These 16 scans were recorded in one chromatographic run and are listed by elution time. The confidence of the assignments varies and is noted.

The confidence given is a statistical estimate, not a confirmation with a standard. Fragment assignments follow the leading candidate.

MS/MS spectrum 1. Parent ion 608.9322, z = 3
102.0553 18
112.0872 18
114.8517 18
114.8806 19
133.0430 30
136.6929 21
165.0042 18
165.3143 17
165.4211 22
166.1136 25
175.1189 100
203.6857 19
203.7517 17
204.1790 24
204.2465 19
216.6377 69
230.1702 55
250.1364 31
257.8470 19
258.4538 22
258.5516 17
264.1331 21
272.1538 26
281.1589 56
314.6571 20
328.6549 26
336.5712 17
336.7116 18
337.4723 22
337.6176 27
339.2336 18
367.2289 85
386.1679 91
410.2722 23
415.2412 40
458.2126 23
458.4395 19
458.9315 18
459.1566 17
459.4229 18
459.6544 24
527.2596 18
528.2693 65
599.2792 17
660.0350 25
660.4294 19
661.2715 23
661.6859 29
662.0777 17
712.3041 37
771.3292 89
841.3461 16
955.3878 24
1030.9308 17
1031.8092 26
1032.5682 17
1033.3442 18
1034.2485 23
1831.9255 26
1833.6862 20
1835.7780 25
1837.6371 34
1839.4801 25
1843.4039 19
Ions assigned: 102.06: E immonium; 112.09: R-NH3 immonium; 133.04: C(cam) immonium; 166.11: y2++; 175.12: y1; 216.64: y3++; 230.17: whole tag; 264.13: b2++; 272.15: y4-H2O++; 281.16: y4++; 328.65: b3++; 339.23: a1; 367.23: b1; 386.17: b4++; 415.24: y3-NH3; 527.26: b2; 712.30: y5; 771.33: b4; 841.35: y6; 955.39: y7
Proposed peptides:
* [+229.1629]-HC[+57.0215]EDVNEC[+47.9847]ETRR 0.85
* anything else 0.15
Elemental formula: C66[13C]4H114N23[15N]O29S2
Error: +1.0 ppm
Bond coverage: 11 of 11

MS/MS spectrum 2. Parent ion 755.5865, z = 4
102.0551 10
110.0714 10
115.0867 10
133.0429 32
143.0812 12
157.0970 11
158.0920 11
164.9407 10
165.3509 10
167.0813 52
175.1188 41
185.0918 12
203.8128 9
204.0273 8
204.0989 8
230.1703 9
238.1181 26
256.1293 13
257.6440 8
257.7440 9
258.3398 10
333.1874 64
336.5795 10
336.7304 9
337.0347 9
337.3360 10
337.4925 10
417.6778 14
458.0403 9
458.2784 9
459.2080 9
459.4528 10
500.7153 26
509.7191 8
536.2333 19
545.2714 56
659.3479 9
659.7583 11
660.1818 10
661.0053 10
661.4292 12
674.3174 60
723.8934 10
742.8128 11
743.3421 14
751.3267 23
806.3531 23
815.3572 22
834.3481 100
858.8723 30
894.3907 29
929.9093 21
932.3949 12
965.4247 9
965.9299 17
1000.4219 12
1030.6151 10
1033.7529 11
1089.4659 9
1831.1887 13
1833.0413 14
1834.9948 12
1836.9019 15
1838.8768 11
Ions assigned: 102.06: E immonium; 115.09: internal AA-CO; 133.04: C(cam) immonium; 143.08: internal AA; 157.10: internal PS-CO; 158.09: y1-NH3; 167.08: internal PS-H2O; 175.12: y1; 185.09: internal PS; 230.17: whole tag; 238.12: internal PSA-H2O; 256.13: internal PSA; 333.19: y3; 545.27: b3; 674.32: b4; 742.81: y14-NH3++; 751.33: y14++; 806.35: y16-H2O++; 815.36: y16++; 834.35: b5; 858.87: y17++; 894.39: y18++; 929.91: y19++; 932.39: y8; 965.42: y20++; 965.93: y20++ M+1; 1000.42: b7-H2O; 1089.47: b8
Proposed peptides:
* [+229.1629]-AEDEC[+57.0215]PSAAAASGAPGSRGDEEEPDSAR as its M+1 isotope 0.90
Elemental formula: C116[13C]4H189N36[15N]O52S
Bond coverage: 12 of 27
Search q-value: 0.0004

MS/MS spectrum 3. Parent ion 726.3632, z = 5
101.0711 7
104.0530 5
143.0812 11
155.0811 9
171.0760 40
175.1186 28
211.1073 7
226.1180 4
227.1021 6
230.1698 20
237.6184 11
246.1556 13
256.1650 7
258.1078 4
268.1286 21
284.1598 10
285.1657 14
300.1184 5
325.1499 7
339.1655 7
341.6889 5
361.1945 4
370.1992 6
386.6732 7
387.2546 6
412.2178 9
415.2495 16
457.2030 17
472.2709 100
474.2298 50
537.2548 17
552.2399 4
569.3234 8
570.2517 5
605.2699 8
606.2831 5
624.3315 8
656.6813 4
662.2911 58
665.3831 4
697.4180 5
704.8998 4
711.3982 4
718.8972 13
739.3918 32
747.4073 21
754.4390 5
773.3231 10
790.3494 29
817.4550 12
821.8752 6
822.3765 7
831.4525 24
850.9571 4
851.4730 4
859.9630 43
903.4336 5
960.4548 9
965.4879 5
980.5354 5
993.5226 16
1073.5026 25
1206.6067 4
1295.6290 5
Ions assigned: 101.07: Q immonium; 104.05: M immonium; 143.08: internal P[+15.9949]G-CO; 155.08: internal GP; 171.08: internal P[+15.9949]G; 175.12: y1; 211.11: internal PP[+15.9949]; 226.12: internal AGP; 227.10: internal PE; 230.17: whole tag; 237.62: y4++; 258.11: internal GSP[+15.9949]; 268.13: internal GPP[+15.9949]; 284.16: internal P[+15.9949]GL; 300.12: internal P[+15.9949]GE; 325.15: internal GPP[+15.9949]G; 339.17: internal AGPP[+15.9949]; 386.67: y7-H2O++; 387.25: a3; 412.22: internal P[+15.9949]GLQ; 415.25: b3; 457.20: y4-NH3; 472.27: b4; 474.23: y4; 537.25: y10++; 569.32: b5; 605.27: y5; 662.29: y6; 711.40: a7; 718.90: b12++; 739.39: b7; 747.41: b13++; 773.32: y7-NH3; 790.35: y7; 821.88: y17++; 822.38: y17++ M+1; 831.45: b15++; 850.96: b16-H2O++; 859.96: b16++; 903.43: y8; 960.45: y9; 965.49: b9; 993.52: b19++; 1073.50: y10
Proposed peptides:
* [+229.1629]-GGAGPP[+15.9949]GPEGGK[+229.1629]GPAGPP[+15.9949]GPP[+15.9949]GASGSP[+15.9949]GLQGMP[+15.9949]GER 0.65
* anything else 0.35

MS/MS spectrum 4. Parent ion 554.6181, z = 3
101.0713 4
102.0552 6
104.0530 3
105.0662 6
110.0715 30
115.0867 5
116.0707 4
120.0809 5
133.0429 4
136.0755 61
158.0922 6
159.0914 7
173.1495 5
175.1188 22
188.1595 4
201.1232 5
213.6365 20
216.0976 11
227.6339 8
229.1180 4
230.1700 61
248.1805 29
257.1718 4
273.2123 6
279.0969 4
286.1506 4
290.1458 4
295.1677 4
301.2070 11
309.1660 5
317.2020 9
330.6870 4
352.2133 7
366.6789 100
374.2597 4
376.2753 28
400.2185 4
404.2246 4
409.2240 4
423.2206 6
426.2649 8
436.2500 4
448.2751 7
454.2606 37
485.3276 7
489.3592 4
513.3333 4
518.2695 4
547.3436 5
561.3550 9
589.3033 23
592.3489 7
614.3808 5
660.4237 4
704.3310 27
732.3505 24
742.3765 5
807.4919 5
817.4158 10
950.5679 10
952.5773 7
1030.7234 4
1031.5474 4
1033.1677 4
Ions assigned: 102.06: E immonium; 104.05: M immonium; 158.09: y1-NH3; 175.12: y1; 230.17: whole tag; 290.15: y2; 704.33: y5; 732.35: b5; 817.42: y6
Proposed peptides:
* [+229.1629]-MANDAILQ[+0.9840]ERDR 0.35
* [+229.1629]-MANDAILQER[+0.9840]DR 0.15
* anything else 0.50
The site of the modification is ambiguous.

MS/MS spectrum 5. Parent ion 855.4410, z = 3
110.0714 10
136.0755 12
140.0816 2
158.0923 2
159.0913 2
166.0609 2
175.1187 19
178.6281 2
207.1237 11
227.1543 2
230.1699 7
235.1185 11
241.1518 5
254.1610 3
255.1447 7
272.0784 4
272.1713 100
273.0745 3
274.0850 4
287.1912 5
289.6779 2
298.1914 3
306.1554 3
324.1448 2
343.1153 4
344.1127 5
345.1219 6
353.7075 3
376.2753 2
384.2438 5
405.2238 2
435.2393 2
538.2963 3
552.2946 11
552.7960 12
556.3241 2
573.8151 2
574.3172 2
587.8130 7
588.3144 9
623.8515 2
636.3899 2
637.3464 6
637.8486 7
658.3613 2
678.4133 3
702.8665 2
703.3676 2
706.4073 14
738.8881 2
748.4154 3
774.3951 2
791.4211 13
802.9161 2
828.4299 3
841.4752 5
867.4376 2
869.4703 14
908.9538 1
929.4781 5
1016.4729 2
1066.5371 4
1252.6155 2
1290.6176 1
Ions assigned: 110.07: H immonium; 136.08: Y immonium; 158.09: y1-NH3; 175.12: y1; 207.12: internal PH-CO; 230.17: whole tag; 235.12: internal PH; 254.16: y2-H2O; 255.14: y2-NH3; 272.17: y2; 287.19: b1; 306.16: internal PHA; 384.24: b2; 405.22: internal PHAV; 552.29: b8++; 552.80: b8++ M+1; 587.81: b9++; 588.31: b9++ M+1; 637.35: b10++; 637.85: b10++ M+1; 678.41: a5; 702.87: b11++; 703.37: b11++ M+1; 706.41: b5; 841.48: a6; 869.47: b6; 908.95: b15-NH3++
Proposed peptides:
* [+229.1629]-GPPPQYPHAVMAQETAAVTDPR as its M+2 isotope 0.95
Elemental formula: C110[13C]4H177N30[15N]O34S
Bond coverage: 10 of 21
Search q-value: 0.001

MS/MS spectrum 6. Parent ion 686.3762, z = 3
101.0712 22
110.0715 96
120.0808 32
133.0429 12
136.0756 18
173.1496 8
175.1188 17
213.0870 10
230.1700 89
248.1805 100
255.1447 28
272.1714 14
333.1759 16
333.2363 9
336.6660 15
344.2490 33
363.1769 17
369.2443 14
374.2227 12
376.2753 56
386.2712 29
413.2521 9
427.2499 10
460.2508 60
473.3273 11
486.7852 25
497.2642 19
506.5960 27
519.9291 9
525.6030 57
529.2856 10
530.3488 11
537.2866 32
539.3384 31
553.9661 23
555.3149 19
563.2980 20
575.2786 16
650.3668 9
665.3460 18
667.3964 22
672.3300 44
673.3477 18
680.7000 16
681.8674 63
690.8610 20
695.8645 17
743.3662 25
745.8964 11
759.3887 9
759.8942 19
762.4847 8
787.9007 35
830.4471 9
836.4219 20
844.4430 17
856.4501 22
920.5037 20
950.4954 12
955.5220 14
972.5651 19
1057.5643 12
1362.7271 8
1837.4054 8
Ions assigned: 101.07: Q immonium; 110.07: H immonium; 120.08: F immonium; 133.04: C(cam) immonium; 136.08: Y immonium; 230.17: whole tag; 376.28: y1; 386.27: b1; 427.25: b5++; 525.60: y11+++; 529.29: y7++; 539.34: y2; 650.37: y3-NH3; 667.40: y3; 680.70: precursor-NH3+++; 695.86: b10++; 759.89: b11++; 787.90: y11++; 836.42: y12++; 920.50: y6; 1057.56: y7
Proposed peptides:
* [+229.1629]-RPPLC[+57.0215]FHN[-17.0265]GVQYK[+229.1629] 0.75
* anything else 0.25

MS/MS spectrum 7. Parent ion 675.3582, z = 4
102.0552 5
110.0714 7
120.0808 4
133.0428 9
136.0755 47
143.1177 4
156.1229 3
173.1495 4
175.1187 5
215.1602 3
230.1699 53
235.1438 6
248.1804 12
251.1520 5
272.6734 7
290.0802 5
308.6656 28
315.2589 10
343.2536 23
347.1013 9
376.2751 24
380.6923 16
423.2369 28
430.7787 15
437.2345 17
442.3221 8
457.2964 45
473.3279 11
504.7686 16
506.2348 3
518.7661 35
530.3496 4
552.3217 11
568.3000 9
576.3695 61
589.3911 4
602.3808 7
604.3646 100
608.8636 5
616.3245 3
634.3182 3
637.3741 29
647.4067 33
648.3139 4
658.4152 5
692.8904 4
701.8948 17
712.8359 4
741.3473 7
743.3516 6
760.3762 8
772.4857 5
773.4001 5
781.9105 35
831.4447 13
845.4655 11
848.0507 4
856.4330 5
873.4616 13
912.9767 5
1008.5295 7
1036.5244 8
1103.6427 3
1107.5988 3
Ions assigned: 102.06: E immonium; 133.04: C(cam) immonium; 136.08: Y immonium; 230.17: whole tag; 251.15: b2++; 290.08: internal C[+57.0215]E; 308.67: b3++; 347.10: internal C[+57.0215]EG; 376.28: y1; 380.69: b5++; 430.78: y6++; 437.23: b6++; 518.77: b7++; 552.32: y8++; 568.30: b8++; 602.38: y3-NH3; 608.86: y9++; 616.32: b3; 637.37: y10++; 648.31: b9++; 692.89: y11-H2O++; 701.89: y11++; 712.84: b10++; 741.35: b11++; 743.35: b5-NH3; 760.38: b5; 772.49: y5-NH3; 773.40: y12-NH3++; 781.91: y12++; 831.44: y13++; 845.47: a6; 856.43: b6-NH3; 873.46: b6; 912.98: y14++; 1008.53: a7; 1036.52: b7; 1103.64: y8
Proposed peptides:
* [+229.1629]-RDDSGIYVC[+57.0215]EGINEAGISRK[+229.1629] as its M+1 isotope 0.99
Elemental formula: C108[13C]8H191N31[15N]2O38S
Bond coverage: 12 of 19
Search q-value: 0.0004

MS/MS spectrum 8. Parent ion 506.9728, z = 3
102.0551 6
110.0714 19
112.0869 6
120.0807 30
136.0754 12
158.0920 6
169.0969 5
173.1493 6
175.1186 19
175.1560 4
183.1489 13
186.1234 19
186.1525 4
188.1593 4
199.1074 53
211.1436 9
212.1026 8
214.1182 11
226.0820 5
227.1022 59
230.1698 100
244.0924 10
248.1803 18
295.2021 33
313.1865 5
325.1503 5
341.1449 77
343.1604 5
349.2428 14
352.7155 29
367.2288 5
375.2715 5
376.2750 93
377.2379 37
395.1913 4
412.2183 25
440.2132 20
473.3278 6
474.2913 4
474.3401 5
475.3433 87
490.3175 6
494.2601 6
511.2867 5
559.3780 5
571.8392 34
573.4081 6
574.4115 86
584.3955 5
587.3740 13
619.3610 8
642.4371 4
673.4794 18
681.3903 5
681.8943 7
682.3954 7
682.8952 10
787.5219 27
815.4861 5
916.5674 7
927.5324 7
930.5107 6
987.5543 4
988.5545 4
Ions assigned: 112.09: R-NH3 immonium; 120.08: F immonium; 158.09: y1-NH3; 175.12: y1; 230.17: whole tag; 295.20: y3++; 349.24: a1; 352.72: y4++; 377.24: b1; 474.29: b2; 559.38: a3; 571.84: y8++; 587.37: b3; 815.49: b5; 930.51: b6
Proposed peptides:
* [+229.1629]-FPIIDDK[+229.1629]GR 0.99
Elemental formula: C64[13C]8H117N15[15N]2O18
Error: -0.4 ppm
Bond coverage: 6 of 8
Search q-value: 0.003

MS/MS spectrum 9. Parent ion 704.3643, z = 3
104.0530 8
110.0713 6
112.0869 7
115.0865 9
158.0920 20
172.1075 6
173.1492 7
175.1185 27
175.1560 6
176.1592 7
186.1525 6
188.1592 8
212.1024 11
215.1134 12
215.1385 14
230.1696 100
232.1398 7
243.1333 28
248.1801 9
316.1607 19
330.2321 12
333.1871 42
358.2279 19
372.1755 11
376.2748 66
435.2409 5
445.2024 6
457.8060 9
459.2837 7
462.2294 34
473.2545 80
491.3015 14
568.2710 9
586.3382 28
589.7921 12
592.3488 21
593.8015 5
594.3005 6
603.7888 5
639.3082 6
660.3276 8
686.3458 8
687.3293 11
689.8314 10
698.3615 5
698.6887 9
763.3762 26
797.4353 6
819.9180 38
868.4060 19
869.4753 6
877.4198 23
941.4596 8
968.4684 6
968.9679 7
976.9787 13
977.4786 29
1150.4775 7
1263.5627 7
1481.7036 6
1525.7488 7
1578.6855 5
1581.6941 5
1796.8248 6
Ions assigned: 104.05: M immonium; 230.17: whole tag; 330.23: a1; 358.23: b1; 376.27: y1; 473.25: b2; 491.30: y2; 586.34: b3; 592.35: y3; 698.36: precursor-H2O+++; 698.69: precursor-NH3+++; 763.38: y12++; 797.44: b5; 819.92: y13++; 1525.75: y12
Proposed peptides:
* [+229.1629]-QDLPNAMNAAEITDK[+229.1629] with a sodium ion in place of a proton (+21.982 Da); the site is not settled 0.90

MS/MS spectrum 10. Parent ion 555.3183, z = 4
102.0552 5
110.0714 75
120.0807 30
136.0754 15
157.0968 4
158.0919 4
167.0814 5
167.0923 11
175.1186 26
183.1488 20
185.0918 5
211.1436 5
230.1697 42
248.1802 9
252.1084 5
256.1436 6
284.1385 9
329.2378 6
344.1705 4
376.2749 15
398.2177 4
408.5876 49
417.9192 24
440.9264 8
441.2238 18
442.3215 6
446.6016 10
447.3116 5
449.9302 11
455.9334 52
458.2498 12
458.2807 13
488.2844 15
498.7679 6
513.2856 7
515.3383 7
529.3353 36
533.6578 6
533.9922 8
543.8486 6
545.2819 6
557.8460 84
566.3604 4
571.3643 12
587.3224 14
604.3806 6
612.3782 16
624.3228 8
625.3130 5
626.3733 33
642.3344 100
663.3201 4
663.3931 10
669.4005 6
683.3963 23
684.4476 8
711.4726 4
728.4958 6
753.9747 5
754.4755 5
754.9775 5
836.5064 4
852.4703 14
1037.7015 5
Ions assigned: 102.06: E immonium; 110.07: H immonium; 157.10: internal PS-CO; 158.09: y1-NH3; 167.08: internal PS-H2O; 175.12: y1; 183.15: internal PL-CO; 185.09: internal PS; 211.14: internal PL; 230.17: whole tag; 252.11: internal HN; 256.14: internal PW-CO; 284.14: internal PW; 329.24: b1; 344.17: y2-NH3; 417.92: b7+++; 441.22: y3-NH3; 455.93: b8+++; 458.25: y3; 458.28: b2; 488.28: b9+++; 529.34: b5++; 545.28: y4; 557.85: b6++; 587.32: b3; 624.32: y5-H2O; 625.31: y5-NH3; 626.37: b7++; 642.33: y5; 683.40: b8++; 852.47: y7
Proposed peptides:
* [+229.1629]-VEELK[+229.1629]GHNPLPSPWR as its M+1 isotope 0.99
Elemental formula: C96[13C]8H163N25[15N]2O26
Bond coverage: 12 of 14
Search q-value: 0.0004

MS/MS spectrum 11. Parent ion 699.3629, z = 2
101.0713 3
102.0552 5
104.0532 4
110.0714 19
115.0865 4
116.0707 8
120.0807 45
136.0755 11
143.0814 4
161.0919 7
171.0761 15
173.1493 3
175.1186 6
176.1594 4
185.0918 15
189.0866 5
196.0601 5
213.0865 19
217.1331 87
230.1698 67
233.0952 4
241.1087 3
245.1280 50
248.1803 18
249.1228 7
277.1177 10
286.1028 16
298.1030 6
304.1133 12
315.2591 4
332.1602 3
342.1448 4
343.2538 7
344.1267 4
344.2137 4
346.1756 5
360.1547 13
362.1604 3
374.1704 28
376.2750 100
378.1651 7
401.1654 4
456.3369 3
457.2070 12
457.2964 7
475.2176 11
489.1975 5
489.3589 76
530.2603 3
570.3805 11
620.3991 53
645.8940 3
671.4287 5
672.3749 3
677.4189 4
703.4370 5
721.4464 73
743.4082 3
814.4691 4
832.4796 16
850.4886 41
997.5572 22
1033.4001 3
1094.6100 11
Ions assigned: 102.06: E immonium; 104.05: M immonium; 120.08: F immonium; 161.09: a2; 171.08: b2-H2O; 185.09: internal DP-CO; 189.09: b2; 213.09: internal DP; 217.13: internal PF-CO; 230.17: whole tag; 233.10: internal TM; 245.13: internal PF; 249.12: internal FE-CO; 277.12: internal FE; 286.10: b3-H2O; 304.11: b3; 360.15: internal DPF; 374.17: internal PFE; 376.28: y1; 378.17: internal FET; 401.17: b4; 475.22: internal PFET; 489.20: internal DPFE; 489.36: y2; 620.40: y3; 703.44: y4-H2O; 721.45: y4; 832.48: y5-H2O; 850.49: y5; 997.56: y6; 1094.61: y7
Proposed peptides:
* TSDPFETMLK[+229.1629] 0.99
Elemental formula: C59[13C]4H101N12[15N]O20S
Error: +0.1 ppm
Bond coverage: 8 of 9
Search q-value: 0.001

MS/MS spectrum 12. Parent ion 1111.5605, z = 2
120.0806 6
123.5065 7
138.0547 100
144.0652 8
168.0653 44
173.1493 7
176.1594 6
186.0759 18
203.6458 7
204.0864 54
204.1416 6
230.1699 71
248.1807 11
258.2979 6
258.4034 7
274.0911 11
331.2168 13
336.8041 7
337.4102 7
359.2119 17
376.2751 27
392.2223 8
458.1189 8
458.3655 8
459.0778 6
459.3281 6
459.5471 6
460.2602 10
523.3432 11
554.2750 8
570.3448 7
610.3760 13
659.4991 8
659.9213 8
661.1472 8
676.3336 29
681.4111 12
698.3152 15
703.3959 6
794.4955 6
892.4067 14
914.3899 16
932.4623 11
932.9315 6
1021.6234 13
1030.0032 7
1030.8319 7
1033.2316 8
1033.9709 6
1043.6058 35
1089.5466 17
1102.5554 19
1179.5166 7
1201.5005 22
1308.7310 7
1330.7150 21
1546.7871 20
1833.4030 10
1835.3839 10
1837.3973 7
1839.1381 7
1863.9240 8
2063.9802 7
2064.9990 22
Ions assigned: 120.08: F immonium; 230.17: whole tag; 331.22: a1; 359.21: b1; 376.28: y1; 460.26: b2; 523.34: y2; 610.38: y3; 676.33: b4; 681.41: y4; 794.50: y5; 892.41: b6; 932.46: y15++; 1021.62: y7; 1102.56: precursor-H2O++; 1201.50: b9; 1330.72: y10; 1546.79: y12; 1863.92: y15
Proposed peptides:
* [+229.1629]-ETTDTDTADQVIASFK[+229.1629] with a sodium ion in place of a proton (+21.982 Da) (unlocalised) 0.90

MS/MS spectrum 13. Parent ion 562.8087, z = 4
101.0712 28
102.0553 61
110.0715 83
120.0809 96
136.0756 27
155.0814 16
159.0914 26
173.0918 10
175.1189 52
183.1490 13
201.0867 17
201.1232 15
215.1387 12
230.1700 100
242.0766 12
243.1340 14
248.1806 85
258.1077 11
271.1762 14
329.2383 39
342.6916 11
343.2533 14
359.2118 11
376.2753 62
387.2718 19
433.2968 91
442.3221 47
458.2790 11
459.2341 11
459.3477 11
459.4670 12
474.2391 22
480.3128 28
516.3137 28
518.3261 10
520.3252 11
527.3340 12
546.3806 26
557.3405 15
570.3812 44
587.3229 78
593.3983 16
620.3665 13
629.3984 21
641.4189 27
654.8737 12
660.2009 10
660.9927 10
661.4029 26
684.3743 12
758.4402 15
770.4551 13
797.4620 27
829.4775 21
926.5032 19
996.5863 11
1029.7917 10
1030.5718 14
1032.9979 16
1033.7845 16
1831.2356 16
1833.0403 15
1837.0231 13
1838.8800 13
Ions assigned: 101.07: Q immonium; 102.06: E immonium; 175.12: y1; 230.17: whole tag; 258.11: internal AEG; 271.18: y2-NH3; 329.24: b1; 387.27: y3; 442.32: b2; 516.31: y4; 570.38: b3; 629.40: y5; 641.42: b4; 758.44: y6; 770.46: b5; 829.48: y7
Proposed peptides:
* [+229.1629]-VIQAEGSDSSTLAEIEVLR as its M+2 isotope 0.99
Elemental formula: C93[13C]4H165N24[15N]O35
Bond coverage: 11 of 18
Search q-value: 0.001

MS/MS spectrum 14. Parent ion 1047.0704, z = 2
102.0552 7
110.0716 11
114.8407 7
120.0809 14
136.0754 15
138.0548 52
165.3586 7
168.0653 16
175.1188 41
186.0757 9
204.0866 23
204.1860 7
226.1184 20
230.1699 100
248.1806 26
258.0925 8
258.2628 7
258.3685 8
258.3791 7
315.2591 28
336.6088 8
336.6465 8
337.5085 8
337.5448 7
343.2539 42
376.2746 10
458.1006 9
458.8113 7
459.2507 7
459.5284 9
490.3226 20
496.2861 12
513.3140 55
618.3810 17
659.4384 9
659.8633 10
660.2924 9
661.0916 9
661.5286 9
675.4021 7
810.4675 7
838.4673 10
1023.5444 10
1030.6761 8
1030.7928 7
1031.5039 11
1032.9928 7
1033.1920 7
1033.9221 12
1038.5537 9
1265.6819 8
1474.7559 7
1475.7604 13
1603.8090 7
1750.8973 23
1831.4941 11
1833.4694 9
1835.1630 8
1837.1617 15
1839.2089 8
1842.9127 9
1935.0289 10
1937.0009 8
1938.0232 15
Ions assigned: 102.06: E immonium; 120.08: F immonium; 136.08: Y immonium; 175.12: y1; 230.17: whole tag; 315.26: a1; 343.25: b1; 490.32: b2; 496.29: y4-NH3; 513.31: y4; 618.38: b3; 675.40: b4; 810.47: a5; 838.47: b5; 1023.54: b7; 1038.55: precursor-NH3++; 1265.68: b9; 1475.76: y13; 1603.81: y14
Proposed peptides:
* [+229.1629]-LFQGYANLQ[+0.9840]VSEPQIR 0.80
* [+229.1629]-LFQGYANLQVSEPQIR as its M+1 isotope 0.05
* anything else 0.15
The 1 Da shift has two readings: isotope or deamidation.

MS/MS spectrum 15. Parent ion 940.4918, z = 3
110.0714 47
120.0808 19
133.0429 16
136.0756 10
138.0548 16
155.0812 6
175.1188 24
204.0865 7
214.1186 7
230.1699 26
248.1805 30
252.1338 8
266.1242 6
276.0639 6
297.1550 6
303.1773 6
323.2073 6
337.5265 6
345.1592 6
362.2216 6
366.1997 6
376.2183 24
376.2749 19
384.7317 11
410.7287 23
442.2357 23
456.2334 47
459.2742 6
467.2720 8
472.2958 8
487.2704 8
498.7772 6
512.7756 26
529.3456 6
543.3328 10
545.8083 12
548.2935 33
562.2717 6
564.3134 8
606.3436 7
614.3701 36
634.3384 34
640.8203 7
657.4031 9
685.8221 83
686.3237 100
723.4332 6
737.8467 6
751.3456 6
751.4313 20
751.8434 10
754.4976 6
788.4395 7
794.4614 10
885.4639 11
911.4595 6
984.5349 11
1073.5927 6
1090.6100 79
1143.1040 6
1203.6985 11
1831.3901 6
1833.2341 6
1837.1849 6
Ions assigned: 110.07: H immonium; 133.04: C(cam) immonium; 175.12: y1; 230.17: whole tag; 266.12: internal QH; 276.06: internal C[+57.0215]D; 297.16: internal PAQ; 303.18: y2; 345.16: internal C[+57.0215]LA; 376.22: b5++; 456.23: b6++; 472.30: b2; 512.78: b7++; 529.35: y4; 543.33: b3; 545.81: y9++; 548.29: b8++; 562.27: internal PAQHQ; 614.37: b4; 657.40: y5; 685.82: b10++; 686.32: b10++ M+1; 723.43: a5; 751.35: b11++; 751.43: b5; 751.84: b11++ M+1; 794.46: y6; 911.46: b6; 1073.59: y9-NH3; 1090.61: y9; 1203.70: y10
Proposed peptides:
* [+229.1629]-IEAAHC[+57.0215]LAC[+57.0215]DMLIPAQHQLLQR as its M+2 isotope 0.99
Elemental formula: C118[13C]4H202N35[15N]O34S3
Bond coverage: 16 of 21
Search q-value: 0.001

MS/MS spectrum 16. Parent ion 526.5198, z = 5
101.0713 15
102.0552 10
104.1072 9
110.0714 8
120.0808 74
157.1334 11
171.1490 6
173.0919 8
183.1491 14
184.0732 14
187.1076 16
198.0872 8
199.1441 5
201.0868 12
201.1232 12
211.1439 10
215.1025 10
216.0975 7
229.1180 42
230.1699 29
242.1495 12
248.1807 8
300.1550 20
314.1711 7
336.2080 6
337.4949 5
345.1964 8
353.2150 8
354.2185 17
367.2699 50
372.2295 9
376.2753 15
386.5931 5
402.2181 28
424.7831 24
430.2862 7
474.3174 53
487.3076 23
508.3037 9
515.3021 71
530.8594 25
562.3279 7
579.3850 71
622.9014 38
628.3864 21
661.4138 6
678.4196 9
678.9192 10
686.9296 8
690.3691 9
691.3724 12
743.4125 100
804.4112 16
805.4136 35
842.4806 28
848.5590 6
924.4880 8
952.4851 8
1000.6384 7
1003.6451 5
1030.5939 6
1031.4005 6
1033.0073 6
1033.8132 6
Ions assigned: 101.07: Q immonium; 102.06: E immonium; 171.15: internal VV-CO; 173.09: internal EA-CO; 183.15: internal PL-CO; 187.11: internal DV-CO; 198.09: internal QS-H2O; 199.14: internal VV; 201.09: internal EA; 201.12: internal LD-CO; 211.14: internal PL; 215.10: internal DV; 216.10: internal QS; 229.12: internal LD; 230.17: whole tag; 242.15: internal LQ; 300.16: internal VEA; 314.17: internal DVV; 345.20: b1; 367.27: y2++; 376.28: y1; 386.59: y6+++; 402.22: b2; 424.78: y3++; 474.32: y4++; 487.31: a3; 515.30: b3; 530.86: y5++; 579.39: y6++; 622.90: y7++; 628.39: b4; 678.42: y8-NH3++; 678.92: y8-NH3++ M+1; 686.93: y8++; 743.41: b5; 842.48: b6; 848.56: y3
Proposed peptides:
* [+229.1629]-DGLLDVVEALQSPLVDK[+229.1629]K[+229.1629] as its M+2 isotope 0.99
Elemental formula: C110[13C]12H207N24[15N]3O35
Bond coverage: 14 of 17
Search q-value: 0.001

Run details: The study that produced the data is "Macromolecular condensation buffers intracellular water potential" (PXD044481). The specimen is from Mus musculus. Experimental condition: material: primary lung fibroblasts; tmt channels: control, hypoosmotic, hyperosmotic, low temperature, high temperature (duplicates) mixed in one run. Digest: trypsin. Setup: Q Exactive, HCD.